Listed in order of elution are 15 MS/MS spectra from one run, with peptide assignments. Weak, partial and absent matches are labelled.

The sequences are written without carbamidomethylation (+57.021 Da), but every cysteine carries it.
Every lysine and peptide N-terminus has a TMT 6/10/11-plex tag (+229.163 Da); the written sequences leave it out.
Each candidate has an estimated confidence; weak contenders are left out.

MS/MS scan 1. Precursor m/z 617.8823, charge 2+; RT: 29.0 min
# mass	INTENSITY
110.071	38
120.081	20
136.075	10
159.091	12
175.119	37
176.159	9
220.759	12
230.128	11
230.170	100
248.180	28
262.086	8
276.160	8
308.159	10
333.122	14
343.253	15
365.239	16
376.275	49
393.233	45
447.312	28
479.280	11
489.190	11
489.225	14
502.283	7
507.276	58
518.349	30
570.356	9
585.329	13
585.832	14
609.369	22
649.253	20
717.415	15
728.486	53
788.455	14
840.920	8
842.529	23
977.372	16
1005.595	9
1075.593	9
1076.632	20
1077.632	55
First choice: YNPIAAK
Confidence in the match: 0.99
What each peak is:
- 376.275: y(1)
- 447.312: y(2)
- 518.349: y(3)
- 728.486: y(5)
- 842.529: y(6)
- 393.233: b(1)
- 507.276: b(2)
- 717.415: b(4)
- 788.455: b(5)
- 365.239: a(1)
- 479.280: a(2)
- 609.369: prec-NH3++
- 136.075: imm Y
- 230.170: intact tag

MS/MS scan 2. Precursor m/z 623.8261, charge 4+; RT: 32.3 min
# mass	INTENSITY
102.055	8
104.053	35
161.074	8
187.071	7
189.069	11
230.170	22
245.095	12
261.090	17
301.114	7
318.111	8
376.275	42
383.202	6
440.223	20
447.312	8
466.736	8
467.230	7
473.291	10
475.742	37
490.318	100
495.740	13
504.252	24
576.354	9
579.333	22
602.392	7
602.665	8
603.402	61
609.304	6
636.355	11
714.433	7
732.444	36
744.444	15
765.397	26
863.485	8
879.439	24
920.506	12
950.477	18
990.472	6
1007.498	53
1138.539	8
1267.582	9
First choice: EVLNM[Oxidation]GDNVSVTPM[Oxidation]PAEAK
Confidence in the match: 0.60
What each peak is:
- 376.275: y(1)
- 447.312: y(2)
- 576.354: y(3)
- 744.444: y(5)
- 102.055: imm E
- 104.053: imm M
- 230.170: intact tag

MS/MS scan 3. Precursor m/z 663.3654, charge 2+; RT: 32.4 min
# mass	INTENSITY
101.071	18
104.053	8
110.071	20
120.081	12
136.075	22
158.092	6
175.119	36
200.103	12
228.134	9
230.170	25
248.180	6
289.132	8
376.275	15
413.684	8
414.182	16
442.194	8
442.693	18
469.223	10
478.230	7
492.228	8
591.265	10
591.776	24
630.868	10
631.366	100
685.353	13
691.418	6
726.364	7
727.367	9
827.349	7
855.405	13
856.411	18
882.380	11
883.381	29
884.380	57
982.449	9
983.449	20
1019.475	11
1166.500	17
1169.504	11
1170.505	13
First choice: DMDVM[Oxidation]LK
Confidence in the match: 0.80
Other possibilities: DM[Oxidation]DVMLK (0.10)
What each peak is for the first candidate:
- 376.275: y(1)
- 591.265: b(3)
- 631.366: prec-CH4SO++
- 104.053: imm M
- 230.170: intact tag

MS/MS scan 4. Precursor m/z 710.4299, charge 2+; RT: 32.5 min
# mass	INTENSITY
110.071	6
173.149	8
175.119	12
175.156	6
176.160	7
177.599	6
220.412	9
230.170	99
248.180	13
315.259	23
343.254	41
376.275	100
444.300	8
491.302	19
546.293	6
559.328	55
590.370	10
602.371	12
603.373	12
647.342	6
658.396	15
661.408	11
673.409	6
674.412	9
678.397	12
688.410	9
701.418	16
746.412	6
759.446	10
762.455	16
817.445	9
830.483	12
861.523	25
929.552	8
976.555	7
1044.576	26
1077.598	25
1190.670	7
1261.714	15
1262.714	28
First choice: ITDVTAVDK
Confidence in the match: 0.99
What each peak is:
- 376.275: y(1)
- 491.302: y(2)
- 590.370: y(3)
- 661.408: y(4)
- 762.455: y(5)
- 861.523: y(6)
- 976.555: y(7)
- 1077.598: y(8)
- 343.254: b(1)
- 444.300: b(2)
- 559.328: b(3)
- 658.396: b(4)
- 759.446: b(5)
- 830.483: b(6)
- 929.552: b(7)
- 1044.576: b(8)
- 315.259: a(1)
- 701.418: prec-H2O++
- 230.170: intact tag

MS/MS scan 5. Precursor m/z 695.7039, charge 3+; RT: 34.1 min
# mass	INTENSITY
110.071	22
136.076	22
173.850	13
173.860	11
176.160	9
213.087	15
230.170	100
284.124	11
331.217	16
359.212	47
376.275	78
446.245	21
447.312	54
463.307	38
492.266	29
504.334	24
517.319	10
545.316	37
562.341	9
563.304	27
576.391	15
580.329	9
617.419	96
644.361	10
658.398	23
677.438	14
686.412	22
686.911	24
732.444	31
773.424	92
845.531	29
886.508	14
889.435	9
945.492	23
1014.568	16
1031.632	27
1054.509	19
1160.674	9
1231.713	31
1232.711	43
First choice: LQTM[Oxidation]GYDPDAATLSK
Confidence in the match: 0.90
What each peak is:
- 376.275: y(1)
- 463.307: y(2)
- 576.391: y(3)
- 677.438: y(4)
- 1054.509: b(7)
- 1014.568: y(8)-NH3
- 136.076: imm Y
- 230.170: intact tag
Probably mixed in: ESVIDLQK, charge 2, m/z 695.42; its peaks: b(2) 446.245, y(2) 504.334, b(3) 545.316, y(3) 617.419, b(4) 658.398, y(4) 732.444, b(5) 773.424, y(5) 845.531, b(6) 886.508, y(7) 1031.632

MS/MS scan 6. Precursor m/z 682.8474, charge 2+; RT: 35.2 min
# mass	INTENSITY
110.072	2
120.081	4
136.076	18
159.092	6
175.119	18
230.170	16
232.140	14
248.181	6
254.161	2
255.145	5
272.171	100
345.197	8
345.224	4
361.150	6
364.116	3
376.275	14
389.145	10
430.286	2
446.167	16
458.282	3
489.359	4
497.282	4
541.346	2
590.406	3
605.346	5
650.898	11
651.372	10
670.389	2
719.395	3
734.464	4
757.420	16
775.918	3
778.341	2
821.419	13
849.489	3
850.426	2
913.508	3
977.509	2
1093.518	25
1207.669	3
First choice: DLFNMQDPR
Confidence in the match: 0.99
What each peak is:
- 175.119: y(1)
- 272.171: y(2)
- 345.197: b(1)
- 458.282: b(2)
- 605.346: b(3)
- 719.395: b(4)
- 850.426: b(5)
- 1093.518: b(7)
- 254.161: y(2)-H2O
- 255.145: y(2)-NH3
- 430.286: a(2)
- 120.081: imm F
- 230.170: intact tag

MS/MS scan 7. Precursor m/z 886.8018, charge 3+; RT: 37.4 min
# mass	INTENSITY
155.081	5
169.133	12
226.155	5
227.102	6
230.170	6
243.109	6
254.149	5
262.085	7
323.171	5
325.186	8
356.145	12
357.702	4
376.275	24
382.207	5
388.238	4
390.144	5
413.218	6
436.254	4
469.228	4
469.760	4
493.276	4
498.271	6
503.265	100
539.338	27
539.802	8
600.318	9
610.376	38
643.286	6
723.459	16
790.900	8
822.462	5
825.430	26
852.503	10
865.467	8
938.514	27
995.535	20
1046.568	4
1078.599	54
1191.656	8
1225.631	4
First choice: SADPPQIGPVQNM[Oxidation]PEEIAYK
Confidence in the match: 0.99
What each peak is:
- 376.275: y(1)
- 539.338: y(2)
- 610.376: y(3)
- 723.459: y(4)
- 852.503: y(5)
- 1078.599: y(7)
- 539.802: y(7)++
- 1225.631: y(8)
- 388.238: b(2)
- 503.265: b(3)
- 600.318: b(4)
- 825.430: b(6)
- 938.514: b(7)
- 995.535: b(8)
- 1191.656: b(10)
- 865.467: prec-CH4SO+++
- 155.081: int(GP)
- 227.102: int(PE)
- 243.109: int(QN)
- 254.149: int(GPV)
- 262.085: int(NM[Oxidation])
- 323.171: int(PPQ)
- 325.186: int(PVQ)
- 356.145: int(PEE)
- 382.207: int(GPVQ)
- 390.144: int(QNM[Oxidation])
- 436.254: int(PPQI)
- 469.228: int(PEEI)
- 493.276: int(PPQIG)
- 230.170: intact tag

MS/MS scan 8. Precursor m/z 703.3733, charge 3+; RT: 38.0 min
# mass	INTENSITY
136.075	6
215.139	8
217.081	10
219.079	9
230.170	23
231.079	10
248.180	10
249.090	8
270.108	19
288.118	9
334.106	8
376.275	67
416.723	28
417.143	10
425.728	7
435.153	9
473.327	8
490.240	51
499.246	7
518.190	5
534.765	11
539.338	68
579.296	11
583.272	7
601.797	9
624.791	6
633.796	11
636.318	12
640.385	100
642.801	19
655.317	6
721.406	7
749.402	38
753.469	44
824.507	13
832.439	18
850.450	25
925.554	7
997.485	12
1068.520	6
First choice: YADGLTM[Oxidation]ADTAITYK
Confidence in the match: 0.99
What each peak is:
- 376.275: y(1)
- 539.338: y(2)
- 640.385: y(3)
- 753.469: y(4)
- 824.507: y(5)
- 925.554: y(6)
- 579.296: b(3)
- 636.318: b(4)
- 749.402: b(5)
- 850.450: b(6)
- 997.485: b(7)
- 1068.520: b(8)
- 832.439: b(6)-H2O
- 721.406: a(5)
- 215.139: int(LT)
- 217.081: int(DT)
- 219.079: int(M[Oxidation]A)
- 231.079: int(TM[Oxidation]-H2O)
- 249.090: int(TM[Oxidation])
- 270.108: int(ADT-H2O)
- 288.118: int(ADT)
- 334.106: int(M[Oxidation]AD)
- 435.153: int(TM[Oxidation]AD)
- 136.075: imm Y
- 230.170: intact tag

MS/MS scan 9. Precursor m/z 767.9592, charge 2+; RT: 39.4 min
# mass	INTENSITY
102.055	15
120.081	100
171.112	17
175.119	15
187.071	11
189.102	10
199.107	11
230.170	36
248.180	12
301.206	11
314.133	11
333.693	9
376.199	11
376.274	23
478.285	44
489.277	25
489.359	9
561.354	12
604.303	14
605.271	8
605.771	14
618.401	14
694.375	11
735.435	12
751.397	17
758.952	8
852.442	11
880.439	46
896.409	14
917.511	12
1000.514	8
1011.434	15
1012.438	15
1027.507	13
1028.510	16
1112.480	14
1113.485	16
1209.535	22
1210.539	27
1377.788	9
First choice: ASTTLVDELK
Confidence in the match: 0.90
What each peak is:
- 376.274: y(1)
- 489.359: y(2)
- 618.401: y(3)
- 301.206: b(1)
- 917.511: b(7)
- 758.952: prec-H2O++
- 102.055: imm E
- 230.170: intact tag

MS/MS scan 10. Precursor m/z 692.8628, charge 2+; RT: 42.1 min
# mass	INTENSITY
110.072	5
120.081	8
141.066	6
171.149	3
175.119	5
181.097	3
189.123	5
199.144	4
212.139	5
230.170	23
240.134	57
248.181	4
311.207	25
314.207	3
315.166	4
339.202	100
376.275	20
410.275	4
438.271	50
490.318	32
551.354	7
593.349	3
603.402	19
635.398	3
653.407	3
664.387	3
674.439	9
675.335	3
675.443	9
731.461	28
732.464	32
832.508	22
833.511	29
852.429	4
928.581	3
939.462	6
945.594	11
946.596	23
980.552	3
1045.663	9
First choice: YSISGDSLGSGL
Confidence in the match: 0.90
What each peak is:
- 189.123: y(2)
- 593.349: b(3)
- 852.429: b(6)
- 939.462: b(7)
- 315.166: y(4)-H2O
- 230.170: intact tag

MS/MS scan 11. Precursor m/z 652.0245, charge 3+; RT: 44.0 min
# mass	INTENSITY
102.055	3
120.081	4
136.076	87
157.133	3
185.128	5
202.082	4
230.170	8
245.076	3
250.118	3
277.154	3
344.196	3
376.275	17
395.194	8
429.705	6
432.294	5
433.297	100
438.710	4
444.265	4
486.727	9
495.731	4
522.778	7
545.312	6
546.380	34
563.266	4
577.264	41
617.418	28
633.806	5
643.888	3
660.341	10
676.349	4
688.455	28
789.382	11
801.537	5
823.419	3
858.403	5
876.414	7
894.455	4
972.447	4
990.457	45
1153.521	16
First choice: DVTDESNYLAALGK
Confidence in the match: 0.99
What each peak is:
- 376.275: y(1)
- 433.297: y(2)
- 546.380: y(3)
- 617.418: y(4)
- 688.455: y(5)
- 801.537: y(6)
- 444.265: b(2)
- 545.312: b(3)
- 660.341: b(4)
- 789.382: b(5)
- 876.414: b(6)
- 990.457: b(7)
- 1153.521: b(8)
- 858.403: b(6)-H2O
- 972.447: b(7)-H2O
- 157.133: int(LA-CO)
- 185.128: int(LA)
- 202.082: int(SN)
- 245.076: int(DE)
- 277.154: int(YL)
- 102.055: imm E
- 136.076: imm Y
- 230.170: intact tag

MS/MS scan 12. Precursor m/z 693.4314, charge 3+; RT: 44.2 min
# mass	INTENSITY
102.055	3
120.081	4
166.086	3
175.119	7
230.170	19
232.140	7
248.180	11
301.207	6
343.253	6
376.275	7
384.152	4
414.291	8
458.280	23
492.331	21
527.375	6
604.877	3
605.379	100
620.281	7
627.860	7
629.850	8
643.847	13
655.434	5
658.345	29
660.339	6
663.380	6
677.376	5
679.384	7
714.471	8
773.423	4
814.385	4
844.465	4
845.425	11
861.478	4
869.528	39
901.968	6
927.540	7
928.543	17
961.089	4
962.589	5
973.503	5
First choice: ALLQVDPELRPQLK
Confidence in the match: 0.99
What each peak is:
- 376.275: y(1)
- 714.471: y(4)
- 492.331: y(6)++
- 605.379: y(8)++
- 301.207: b(1)
- 414.291: b(2)
- 527.375: b(3)
- 655.434: b(4)
- 869.528: b(6)
- 102.055: imm E
- 230.170: intact tag

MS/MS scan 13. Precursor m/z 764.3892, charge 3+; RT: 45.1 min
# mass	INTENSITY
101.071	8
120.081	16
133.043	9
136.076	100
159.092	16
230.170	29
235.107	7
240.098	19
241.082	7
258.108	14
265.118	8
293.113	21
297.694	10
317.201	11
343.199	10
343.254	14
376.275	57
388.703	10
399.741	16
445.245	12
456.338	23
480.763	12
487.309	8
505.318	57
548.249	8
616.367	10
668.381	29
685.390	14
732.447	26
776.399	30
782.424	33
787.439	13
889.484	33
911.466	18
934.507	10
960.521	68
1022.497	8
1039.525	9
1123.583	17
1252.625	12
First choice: LLCCLAYEQENYEK
Confidence in the match: 0.99
What each peak is:
- 376.275: y(1)
- 505.318: y(2)
- 668.381: y(3)
- 782.424: y(4)
- 911.466: y(5)
- 1039.525: y(6)
- 343.254: b(1)
- 456.338: b(2)
- 616.367: b(3)
- 776.399: b(4)
- 889.484: b(5)
- 960.521: b(6)
- 1123.583: b(7)
- 1252.625: b(8)
- 487.309: y(2)-H2O
- 1022.497: y(6)-NH3
- 235.107: int(AY)
- 240.098: int(EQ-H2O)
- 258.108: int(EQ)
- 265.118: int(YE-CO)
- 293.113: int(YE)
- 101.071: imm Q
- 133.043: imm C(cam)
- 136.076: imm Y
- 230.170: intact tag

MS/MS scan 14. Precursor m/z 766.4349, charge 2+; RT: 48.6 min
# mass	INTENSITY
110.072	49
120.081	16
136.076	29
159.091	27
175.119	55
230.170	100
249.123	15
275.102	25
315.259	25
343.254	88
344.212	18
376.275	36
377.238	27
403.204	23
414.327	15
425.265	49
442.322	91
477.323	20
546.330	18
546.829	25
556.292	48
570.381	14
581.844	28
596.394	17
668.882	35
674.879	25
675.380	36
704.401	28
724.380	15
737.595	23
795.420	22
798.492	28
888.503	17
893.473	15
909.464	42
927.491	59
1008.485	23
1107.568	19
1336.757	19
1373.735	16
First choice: FFTMAEVTK
Confidence in the match: 0.90
What each peak is:
- 376.275: y(1)
- 477.323: y(2)
- 377.238: b(1)
- 344.212: y(4)-H2O++
- 120.081: imm F
- 230.170: intact tag
Probably mixed in: INIIDTPGHVDFTIEVER, charge 3, m/z 766.42; its peaks: y(1) 175.119, b(3) 570.381, b(5) 798.492, y(7) 893.473, y(9) 1107.568

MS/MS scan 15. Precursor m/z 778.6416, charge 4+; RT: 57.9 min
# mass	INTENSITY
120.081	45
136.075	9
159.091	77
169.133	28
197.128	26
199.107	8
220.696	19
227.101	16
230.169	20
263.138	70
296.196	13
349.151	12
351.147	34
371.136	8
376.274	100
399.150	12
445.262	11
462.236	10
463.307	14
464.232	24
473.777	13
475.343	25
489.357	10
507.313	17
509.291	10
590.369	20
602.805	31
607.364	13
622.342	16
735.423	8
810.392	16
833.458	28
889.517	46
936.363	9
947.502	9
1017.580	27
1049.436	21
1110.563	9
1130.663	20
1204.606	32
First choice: M[Oxidation]LLSDGTFWPVPVVCDTNDEDVK
Confidence in the match: 0.60
What each peak is:
- 376.274: y(1)
- 475.343: y(2)
- 590.369: y(3)
- 810.392: y(12)++
- 1110.563: b(8)
- 296.196: int(VPV)
- 120.081: imm F
- 159.091: imm W
- 230.169: intact tag

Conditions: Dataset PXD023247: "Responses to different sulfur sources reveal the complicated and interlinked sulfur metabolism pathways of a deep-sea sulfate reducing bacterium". Sampled organism(s): Oceanidesulfovibrio marinus. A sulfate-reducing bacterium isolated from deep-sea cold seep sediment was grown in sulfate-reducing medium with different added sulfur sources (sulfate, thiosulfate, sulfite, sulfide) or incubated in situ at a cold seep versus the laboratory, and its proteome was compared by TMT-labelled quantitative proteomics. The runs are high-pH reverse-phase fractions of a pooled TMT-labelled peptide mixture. Experimental condition: run type: fraction series; strain: CS1; material: cells. Proteins were subjected to digestion with trypsin. Measured on Q Exactive Plus (HCD).